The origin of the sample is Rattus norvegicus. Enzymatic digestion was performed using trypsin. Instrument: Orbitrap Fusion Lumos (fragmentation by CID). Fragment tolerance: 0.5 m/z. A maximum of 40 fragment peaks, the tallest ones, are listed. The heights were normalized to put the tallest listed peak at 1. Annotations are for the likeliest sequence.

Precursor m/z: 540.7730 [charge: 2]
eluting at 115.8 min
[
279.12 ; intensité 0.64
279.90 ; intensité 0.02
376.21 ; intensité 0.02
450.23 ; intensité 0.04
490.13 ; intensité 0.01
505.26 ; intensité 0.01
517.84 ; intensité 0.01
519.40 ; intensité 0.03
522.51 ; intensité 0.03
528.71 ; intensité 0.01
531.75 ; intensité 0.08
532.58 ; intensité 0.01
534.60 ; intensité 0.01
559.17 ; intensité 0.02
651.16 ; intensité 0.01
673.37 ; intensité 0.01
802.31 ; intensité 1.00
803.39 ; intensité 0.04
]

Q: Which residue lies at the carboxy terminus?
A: Tyrosine (Y).

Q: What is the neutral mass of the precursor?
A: Take the m/z, subtract 1.00728, multiply what remains by 2, and you get 1079.531 Da.

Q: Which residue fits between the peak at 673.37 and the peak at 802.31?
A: Taking the difference yields 128.94, in agreement with glutamate (E), residue mass 129.04.

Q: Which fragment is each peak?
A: y2 (279.12); precursor-18^2 (531.75); b5 (673.37); b6 (802.31); b6+i (803.39)

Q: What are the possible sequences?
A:
1. [TMT6plex]-VTEGGEPY	confident

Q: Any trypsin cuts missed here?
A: None present.